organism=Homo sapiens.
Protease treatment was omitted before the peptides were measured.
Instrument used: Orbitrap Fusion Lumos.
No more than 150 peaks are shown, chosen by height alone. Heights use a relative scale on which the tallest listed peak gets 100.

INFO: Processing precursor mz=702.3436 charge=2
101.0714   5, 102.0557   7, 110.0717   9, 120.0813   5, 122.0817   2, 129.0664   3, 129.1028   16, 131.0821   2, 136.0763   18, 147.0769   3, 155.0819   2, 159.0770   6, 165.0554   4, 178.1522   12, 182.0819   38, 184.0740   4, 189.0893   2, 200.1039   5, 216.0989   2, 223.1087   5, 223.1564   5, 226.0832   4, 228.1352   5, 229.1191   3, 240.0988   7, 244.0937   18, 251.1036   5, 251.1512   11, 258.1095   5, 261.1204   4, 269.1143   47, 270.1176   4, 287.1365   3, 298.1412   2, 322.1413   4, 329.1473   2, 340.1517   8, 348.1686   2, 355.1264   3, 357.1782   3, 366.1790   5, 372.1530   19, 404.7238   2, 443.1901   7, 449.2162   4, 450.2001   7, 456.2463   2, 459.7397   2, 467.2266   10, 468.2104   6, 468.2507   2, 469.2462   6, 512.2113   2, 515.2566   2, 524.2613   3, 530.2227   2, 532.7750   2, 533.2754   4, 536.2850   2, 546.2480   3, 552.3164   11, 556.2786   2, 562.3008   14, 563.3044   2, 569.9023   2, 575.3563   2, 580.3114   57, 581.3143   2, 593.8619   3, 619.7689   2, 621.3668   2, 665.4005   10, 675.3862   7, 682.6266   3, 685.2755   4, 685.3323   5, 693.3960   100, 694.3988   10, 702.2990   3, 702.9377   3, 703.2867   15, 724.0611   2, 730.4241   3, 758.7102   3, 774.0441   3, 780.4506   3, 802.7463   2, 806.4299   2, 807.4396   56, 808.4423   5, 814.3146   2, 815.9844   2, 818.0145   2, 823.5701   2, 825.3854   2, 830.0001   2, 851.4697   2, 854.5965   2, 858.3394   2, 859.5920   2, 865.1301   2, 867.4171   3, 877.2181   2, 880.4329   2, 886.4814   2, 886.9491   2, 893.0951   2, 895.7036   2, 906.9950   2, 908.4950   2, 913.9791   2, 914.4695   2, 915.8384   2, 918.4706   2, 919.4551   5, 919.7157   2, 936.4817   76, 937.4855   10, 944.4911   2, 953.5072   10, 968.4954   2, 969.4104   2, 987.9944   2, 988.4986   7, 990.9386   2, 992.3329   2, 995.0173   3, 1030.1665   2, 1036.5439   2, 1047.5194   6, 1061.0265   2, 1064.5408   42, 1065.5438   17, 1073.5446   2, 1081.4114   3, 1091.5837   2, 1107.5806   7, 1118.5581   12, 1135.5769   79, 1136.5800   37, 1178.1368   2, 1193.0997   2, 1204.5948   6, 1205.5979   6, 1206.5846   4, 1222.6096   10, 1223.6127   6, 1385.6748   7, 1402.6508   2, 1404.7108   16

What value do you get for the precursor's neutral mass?
The neutral mass is 1402.673 Da, from (m/z − 1.00728) × 2.

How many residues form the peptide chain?
The peptide is 12 residues long.

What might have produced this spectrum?
HLDTLINEQASY [very strong]

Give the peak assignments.
182.0819 y1 | 269.1143 y2 | 340.1517 y3 | 468.2104 y4 | 251.1512 b2 | 366.1790 b3 | 467.2266 b4 | 580.3114 b5 | 693.3960 b6 | 807.4396 b7 | 936.4817 b8 | 1064.5408 b9 | 532.7750 b9^2 | 1135.5769 b10 | 1222.6096 b11 | 251.1036 y2-H2O | 322.1413 y3-H2O | 450.2001 y4-H2O | 348.1686 b3-H2O | 449.2162 b4-H2O | 562.3008 b5-H2O | 675.3862 b6-H2O | 918.4706 b8-H2O | 919.4551 b8-NH3 | 459.7397 b8-H2O^2 | 1047.5194 b9-NH3 | 524.2613 b9-NH3^2 | 1118.5581 b10-NH3 | 1204.5948 b11-H2O | 223.1564 a2 | 552.3164 a5 | 665.4005 a6 | 1036.5439 a9 | 1107.5806 a10 | 131.0821 internal AS-CO | 159.0770 internal AS | 200.1039 internal QA | 216.0989 internal NE-CO | 226.0832 internal NE-H2O | 228.1352 internal IN | 229.1191 internal LD | 240.0988 internal EQ-H2O | 244.0937 internal NE | 258.1095 internal EQ | 287.1365 internal QAS | 329.1473 internal EQA | 357.1782 internal INE | 372.1530 internal NEQ | 443.1901 internal NEQA | 101.0714 immonium Q | 102.0557 immonium E | 110.0717 immonium H | 136.0763 immonium Y | 270.1176 y2 iso1 | 563.3044 b5-H2O iso1 | 581.3143 b5 iso1 | 694.3988 b6 iso1 | 808.4423 b7 iso1 | 937.4855 b8 iso1 | 1065.5438 b9 iso1 | 1136.5800 b10 iso1 | 1205.5979 b11-H2O iso1 | 1223.6127 b11 iso1